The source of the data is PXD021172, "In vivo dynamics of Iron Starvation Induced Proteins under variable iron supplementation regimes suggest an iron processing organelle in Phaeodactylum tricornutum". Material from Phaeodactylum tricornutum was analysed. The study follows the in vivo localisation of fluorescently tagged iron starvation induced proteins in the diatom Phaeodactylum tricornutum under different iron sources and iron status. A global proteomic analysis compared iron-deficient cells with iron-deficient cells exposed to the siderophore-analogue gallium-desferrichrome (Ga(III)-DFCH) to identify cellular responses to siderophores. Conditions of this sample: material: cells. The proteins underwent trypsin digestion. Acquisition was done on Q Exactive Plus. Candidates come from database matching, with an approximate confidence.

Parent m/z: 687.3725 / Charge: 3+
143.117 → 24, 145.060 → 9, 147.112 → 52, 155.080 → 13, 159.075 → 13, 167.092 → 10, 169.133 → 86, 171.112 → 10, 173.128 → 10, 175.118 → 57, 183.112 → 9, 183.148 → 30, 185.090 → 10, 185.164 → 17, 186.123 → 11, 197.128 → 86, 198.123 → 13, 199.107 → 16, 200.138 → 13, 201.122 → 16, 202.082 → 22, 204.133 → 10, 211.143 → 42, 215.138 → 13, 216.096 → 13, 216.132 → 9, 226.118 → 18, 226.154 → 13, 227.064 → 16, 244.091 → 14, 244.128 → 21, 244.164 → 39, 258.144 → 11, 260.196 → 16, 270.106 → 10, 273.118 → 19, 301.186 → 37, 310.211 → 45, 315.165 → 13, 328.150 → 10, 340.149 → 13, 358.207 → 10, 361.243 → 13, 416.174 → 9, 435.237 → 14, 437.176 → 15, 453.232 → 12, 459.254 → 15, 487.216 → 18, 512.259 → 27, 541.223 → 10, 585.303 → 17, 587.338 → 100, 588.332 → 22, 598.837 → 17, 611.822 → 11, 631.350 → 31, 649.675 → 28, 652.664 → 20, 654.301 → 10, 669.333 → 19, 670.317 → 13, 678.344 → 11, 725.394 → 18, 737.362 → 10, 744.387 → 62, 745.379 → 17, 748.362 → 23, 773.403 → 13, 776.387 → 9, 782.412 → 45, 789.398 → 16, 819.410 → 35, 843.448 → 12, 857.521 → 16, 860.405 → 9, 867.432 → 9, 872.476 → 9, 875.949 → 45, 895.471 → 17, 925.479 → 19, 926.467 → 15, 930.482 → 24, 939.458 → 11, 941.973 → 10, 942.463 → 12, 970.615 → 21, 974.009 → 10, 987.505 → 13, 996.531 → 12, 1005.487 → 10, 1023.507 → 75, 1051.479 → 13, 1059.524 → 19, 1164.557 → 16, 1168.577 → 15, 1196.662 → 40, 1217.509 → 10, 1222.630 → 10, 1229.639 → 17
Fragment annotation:
- 147.112: y1
- 183.148: a2
- 211.143: b2
- 260.196: y2
- 310.211: b3
- 315.165: int ISN
- 328.150: int PET
- 361.243: y3
- 416.174: int SNVD
- 437.176: int PHSD
- 512.259: y9++
- 587.338: y5
- 611.822: y11++
- 649.675: y18+++
- 669.333: y12++
- 789.398: y7
- 819.410: y15++
- 867.432: y16-NH3++
- 875.949: y16++
- 925.479: y17++
- 974.009: y18++
- 1005.487: y9-H2O
- 1023.507: y9
- 1222.630: y11
Candidates, best first:
* IPVISNVDAKPHSDPETIK	high, 99%
PTMs: none | Bonds covered: 12 of 18 | Neutral mass: 2059.096 Da